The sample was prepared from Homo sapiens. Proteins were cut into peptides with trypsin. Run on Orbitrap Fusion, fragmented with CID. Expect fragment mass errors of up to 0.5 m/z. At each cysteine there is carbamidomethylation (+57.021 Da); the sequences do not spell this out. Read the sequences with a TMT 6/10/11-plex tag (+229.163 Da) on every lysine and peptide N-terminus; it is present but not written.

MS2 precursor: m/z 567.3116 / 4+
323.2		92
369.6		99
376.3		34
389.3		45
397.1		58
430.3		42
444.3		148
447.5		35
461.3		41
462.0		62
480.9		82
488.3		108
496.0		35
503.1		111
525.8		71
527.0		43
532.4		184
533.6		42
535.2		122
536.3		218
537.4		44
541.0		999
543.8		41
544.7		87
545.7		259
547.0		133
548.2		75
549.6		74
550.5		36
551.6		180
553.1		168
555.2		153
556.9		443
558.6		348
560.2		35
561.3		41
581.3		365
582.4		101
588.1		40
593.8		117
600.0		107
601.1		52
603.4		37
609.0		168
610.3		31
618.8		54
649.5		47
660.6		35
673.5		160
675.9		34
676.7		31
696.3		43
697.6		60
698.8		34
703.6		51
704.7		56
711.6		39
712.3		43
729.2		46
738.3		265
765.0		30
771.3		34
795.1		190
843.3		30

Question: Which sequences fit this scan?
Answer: VDHPNEEQQKDVTLR (almost certain)

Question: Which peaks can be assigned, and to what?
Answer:
* 556.9 = y12-H2O+++
* 581.3 = b3
* 738.3 = y10++
* 795.1 = y11++
* 609.0 = y8++
* 673.5 = y9++
* 444.3 = b2
* 593.8 = b11+++
* 488.3 = y4
* 600.0 = y8-H2O++
* 582.4 = b3 isotope
* 544.7 = y7++
* 480.9 = y6++
* 389.3 = y3
* 603.4 = y5

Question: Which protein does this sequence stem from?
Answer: Fermitin family homolog 1 (FERMT1, Q9BQL6), residues 18 to 32.

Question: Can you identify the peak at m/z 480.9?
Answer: m/z 480.9 is y6++: the last 6 residues (KDVTLR), charge 2+.